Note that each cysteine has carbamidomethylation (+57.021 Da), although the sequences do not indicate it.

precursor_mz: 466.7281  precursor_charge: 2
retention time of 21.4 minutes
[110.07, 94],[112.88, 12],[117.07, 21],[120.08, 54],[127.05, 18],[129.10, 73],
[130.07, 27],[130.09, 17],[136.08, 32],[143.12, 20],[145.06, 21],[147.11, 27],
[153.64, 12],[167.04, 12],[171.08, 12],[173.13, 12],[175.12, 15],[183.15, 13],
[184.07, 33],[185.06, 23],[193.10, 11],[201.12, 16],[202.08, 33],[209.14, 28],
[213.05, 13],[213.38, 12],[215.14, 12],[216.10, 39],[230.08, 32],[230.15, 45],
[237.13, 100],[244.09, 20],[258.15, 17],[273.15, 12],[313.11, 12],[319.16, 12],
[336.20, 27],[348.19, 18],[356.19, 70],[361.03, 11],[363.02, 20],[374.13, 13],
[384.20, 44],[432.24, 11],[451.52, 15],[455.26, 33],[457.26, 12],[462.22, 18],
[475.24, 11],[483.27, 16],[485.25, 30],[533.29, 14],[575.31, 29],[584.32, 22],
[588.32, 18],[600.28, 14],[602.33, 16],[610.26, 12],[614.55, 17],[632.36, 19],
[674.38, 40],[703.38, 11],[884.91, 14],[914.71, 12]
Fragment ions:
ion	m/z
y1	175.12
y3	475.24
y4	588.32
b3	216.10
Candidate: AGSEINWR - outside chance, 35%
Measured neutral mass: 931.442 Da

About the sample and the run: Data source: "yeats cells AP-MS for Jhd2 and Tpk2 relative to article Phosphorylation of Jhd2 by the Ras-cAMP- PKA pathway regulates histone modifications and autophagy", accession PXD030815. This one is from Saccharomyces cerevisiae. Experimental condition: material: affinity-purified protein complexes from cell lysate; medium: YPD rich medium; time: grown to OD600 1.0; extract: anti-FLAG or IgG bead affinity purification, on-bead trypsin digest. enzyme=trypsin. Tandem mass spectra were obtained on Q Exactive HF by means of HCD fragmentation.